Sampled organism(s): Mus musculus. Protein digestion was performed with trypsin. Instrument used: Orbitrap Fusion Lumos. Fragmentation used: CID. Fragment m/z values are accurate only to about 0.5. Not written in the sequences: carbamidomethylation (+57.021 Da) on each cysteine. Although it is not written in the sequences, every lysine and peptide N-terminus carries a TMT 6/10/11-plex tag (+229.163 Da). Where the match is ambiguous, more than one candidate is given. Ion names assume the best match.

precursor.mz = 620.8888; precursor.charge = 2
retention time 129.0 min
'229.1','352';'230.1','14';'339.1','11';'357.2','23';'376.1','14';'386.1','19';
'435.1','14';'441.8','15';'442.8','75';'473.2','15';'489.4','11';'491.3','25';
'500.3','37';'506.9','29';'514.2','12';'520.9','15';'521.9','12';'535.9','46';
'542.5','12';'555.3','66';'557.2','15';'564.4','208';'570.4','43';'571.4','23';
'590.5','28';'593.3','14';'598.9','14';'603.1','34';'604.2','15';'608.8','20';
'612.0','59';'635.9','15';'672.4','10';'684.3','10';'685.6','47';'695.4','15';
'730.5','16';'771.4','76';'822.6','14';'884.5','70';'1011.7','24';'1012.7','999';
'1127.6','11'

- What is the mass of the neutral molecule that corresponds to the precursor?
  Result 1239.763 Da; calc: (m/z − 1.00728) × 2.

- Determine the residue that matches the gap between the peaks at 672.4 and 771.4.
  The distance between the peaks is 99.0, which fits the residue mass of valine (V), 99.1.

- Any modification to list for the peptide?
  No, none to report.

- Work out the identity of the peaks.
  229.1 = y2 +PL; 357.2 = y3 +Q; 672.4 = b4; 771.4 = b5 +V; 884.5 = b6 +L; 1012.7 = b7 +Q; 612.0 = parent-H2O++

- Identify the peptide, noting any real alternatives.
  TLIDVLQPL, almost certain, 99%

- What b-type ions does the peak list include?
  b4, b5, b6 and b7.

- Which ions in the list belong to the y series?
  y2 and y3.

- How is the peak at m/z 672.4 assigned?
  The ion b4 accounts for m/z 672.4: the first 4 residues (TLID), charge 1+.